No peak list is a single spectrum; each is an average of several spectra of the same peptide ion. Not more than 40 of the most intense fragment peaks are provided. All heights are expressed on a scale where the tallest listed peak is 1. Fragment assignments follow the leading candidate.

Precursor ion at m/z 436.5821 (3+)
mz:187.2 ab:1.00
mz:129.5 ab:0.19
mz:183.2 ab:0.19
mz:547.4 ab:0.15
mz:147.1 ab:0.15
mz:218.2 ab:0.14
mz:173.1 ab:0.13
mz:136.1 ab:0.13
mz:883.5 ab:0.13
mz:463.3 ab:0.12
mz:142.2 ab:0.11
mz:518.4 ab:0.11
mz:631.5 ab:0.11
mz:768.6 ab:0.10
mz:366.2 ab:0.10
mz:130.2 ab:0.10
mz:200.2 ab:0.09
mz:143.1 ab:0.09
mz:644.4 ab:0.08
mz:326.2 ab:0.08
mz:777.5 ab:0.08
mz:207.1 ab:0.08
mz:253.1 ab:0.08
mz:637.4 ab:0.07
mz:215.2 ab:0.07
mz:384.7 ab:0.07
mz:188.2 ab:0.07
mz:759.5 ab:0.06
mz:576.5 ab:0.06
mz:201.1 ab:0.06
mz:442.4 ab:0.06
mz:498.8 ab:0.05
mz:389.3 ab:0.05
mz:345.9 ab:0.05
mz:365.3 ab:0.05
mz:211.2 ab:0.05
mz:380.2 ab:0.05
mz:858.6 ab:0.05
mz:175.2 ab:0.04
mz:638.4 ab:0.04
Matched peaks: y1-17 at 130.2 | y1 at 147.1 | a2 at 187.2 | y2-18 at 200.2 | b2 at 215.2 | y2 at 218.2 | y7(2+) at 384.7 | y8(2+) at 442.4 | y9(2+) at 498.8 | y5 at 518.4 | y10(2+) at 547.4 | y6 at 631.5 | y7 at 768.6 | y8 at 883.5
First choice: TIPLDHINSVAK (0.99)
Elemental formula: C58H98N16O18
Calculated mass: 1306.7245 Da
Bond coverage: 8 of 11

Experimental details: This sample is of Zea mays origin. MS2 fragmentation method: HCD. Fragment m/z values are accurate only to about 0.5.